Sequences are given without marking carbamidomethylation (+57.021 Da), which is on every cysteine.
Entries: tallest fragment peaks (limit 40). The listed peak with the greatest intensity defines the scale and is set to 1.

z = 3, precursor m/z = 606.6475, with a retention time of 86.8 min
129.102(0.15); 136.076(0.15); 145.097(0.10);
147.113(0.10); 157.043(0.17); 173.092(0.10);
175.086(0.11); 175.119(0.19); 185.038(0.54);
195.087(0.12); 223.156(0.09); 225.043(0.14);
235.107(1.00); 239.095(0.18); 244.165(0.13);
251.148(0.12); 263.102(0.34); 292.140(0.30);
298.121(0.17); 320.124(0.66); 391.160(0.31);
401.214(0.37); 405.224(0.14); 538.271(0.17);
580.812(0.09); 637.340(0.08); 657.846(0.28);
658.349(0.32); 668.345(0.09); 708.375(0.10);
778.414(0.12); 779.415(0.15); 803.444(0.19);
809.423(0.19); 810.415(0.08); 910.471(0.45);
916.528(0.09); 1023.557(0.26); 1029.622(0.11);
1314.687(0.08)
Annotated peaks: {"175.12": "y1 +R", "401.21": "y3 +PE", "538.27": "y4 +H", "637.34": "y5 +V", "708.38": "y6 +A", "809.42": "y7 +T", "910.47": "y8 +T", "1023.56": "y9 +L", "580.81": "y10 2+ +H", "1314.69": "y12 +PG", "657.85": "y12 2+", "778.41": "y15 2+ +GAI", "263.10": "b2 +DF", "320.12": "b3 +G", "391.16": "b4 +A", "235.11": "a2", "145.10": "int TA-CO", "173.09": "int TA", "195.09": "int GH", "223.16": "int HL-CO", "251.15": "int HL", "292.14": "int PGH", "405.22": "int IPGH", "658.35": "y12 2+ isotope"}
Peptide matches:
1. DFGAIPGHLTTAVHPER [very strong, 99%]
Molecular formula: C81H124N24O24
Calculated monoisotopic mass: 1816.9220 Da
Precursor error: -0.7 ppm
Explained intensity: 70%
Observed mass: 1816.921 Da
Order taken from the database: D1-F2, P6-G7, P15-E16

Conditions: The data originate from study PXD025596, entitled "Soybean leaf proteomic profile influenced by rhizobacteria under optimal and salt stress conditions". Source species: Glycine max. Conditions of this sample: material: leaf; setting: growth chamber, vermiculite; time: 28 days after planting. Digestion protease: trypsin. Spectra were acquired on Q Exactive HF.